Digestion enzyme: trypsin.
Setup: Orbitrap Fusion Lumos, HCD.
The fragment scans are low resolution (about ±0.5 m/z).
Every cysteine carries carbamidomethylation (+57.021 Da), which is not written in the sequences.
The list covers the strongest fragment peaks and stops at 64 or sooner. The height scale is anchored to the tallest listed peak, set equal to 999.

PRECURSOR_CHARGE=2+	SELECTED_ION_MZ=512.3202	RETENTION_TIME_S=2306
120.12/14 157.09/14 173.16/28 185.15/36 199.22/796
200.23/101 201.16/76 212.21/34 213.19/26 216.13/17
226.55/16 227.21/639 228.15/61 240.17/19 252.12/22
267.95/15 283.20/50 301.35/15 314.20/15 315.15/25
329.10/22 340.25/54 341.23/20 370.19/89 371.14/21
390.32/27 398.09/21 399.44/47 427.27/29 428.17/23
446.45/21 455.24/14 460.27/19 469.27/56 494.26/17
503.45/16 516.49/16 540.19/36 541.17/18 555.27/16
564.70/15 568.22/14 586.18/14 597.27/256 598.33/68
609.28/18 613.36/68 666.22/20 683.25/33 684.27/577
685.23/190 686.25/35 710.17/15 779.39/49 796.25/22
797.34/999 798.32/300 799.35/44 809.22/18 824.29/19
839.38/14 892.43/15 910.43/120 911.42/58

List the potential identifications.
  LLLSGAVSAGK(+8): 99%

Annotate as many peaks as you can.
199.22 [a2], 212.21 [y2], 227.21 [b2], 283.20 [y3], 340.25 [b3], 370.19 [y4], 371.14 [y4 iso1], 427.27 [b4], 469.27 [y5], 540.19 [y6], 597.27 [y7], 598.33 [y7 iso1], 684.27 [y8], 685.23 [y8 iso1], 779.39 [y9-H2O], 797.34 [y9], 798.32 [y9 iso1], 910.43 [y10], 911.42 [y10 iso1]

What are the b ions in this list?
b2, b3 and b4.

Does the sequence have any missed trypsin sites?
It has none.

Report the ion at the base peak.
That peak, m/z 797.34, is y9: the last 9 residues (LSGAVSAGK), charge 1+.

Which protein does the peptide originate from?
Chitinase-3-like protein 1 (A0A8D1KL36), residues 262 to 272; the same sequence is also encoded elsewhere (other genes: 8).